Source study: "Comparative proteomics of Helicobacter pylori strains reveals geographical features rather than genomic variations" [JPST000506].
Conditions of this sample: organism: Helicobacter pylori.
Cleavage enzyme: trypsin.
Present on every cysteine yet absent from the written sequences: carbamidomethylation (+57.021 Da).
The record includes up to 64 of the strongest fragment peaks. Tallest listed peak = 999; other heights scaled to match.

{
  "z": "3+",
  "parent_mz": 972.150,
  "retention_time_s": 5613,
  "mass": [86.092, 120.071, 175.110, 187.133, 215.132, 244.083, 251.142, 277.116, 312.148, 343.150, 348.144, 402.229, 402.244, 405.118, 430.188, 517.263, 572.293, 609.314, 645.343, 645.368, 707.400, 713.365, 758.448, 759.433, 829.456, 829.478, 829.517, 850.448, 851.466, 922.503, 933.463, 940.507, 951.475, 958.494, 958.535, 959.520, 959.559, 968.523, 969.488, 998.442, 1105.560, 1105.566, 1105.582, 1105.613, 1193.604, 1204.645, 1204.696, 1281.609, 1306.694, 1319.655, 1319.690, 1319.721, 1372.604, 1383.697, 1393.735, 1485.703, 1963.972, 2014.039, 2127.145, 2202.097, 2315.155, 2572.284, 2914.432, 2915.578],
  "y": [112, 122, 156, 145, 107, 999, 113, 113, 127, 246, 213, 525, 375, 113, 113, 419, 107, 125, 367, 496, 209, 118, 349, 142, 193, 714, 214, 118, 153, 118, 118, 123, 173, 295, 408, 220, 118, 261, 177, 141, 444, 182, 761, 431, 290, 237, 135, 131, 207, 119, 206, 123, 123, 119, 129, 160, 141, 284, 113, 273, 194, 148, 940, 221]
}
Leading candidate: DQVSGLLHTIELSSDDVFEAIKDQVR, secure, 99%
Molecular formula: C126H204N34O45
Matched intensity: 39%
Cleavages seen: 18 of 25
Taxon: Helicobacter pylori
Order not shown by the fragments: D1-V3, G5-L6, I10-E11, S14-D15, Q24-R26
Identified fragments: y3+ = 402.244, b4+ = 430.188, y4+ = 517.263, b12-NH3++ = 645.343, y5+ = 645.368, b7+ = 713.365, y6+ = 758.448, y7+ = 829.478, b8+ = 850.448, b9-H2O+ = 933.463, y8-H2O+ = 940.507, b9+ = 951.475, y8+ = 958.535, y9+ = 1105.613, b11+ = 1193.604, y10+ = 1204.645, b12+ = 1306.694, y11+ = 1319.690, b13+ = 1393.735, y17+ = 1963.972, y19+ = 2202.097, y20+ = 2315.155, y23+ = 2572.284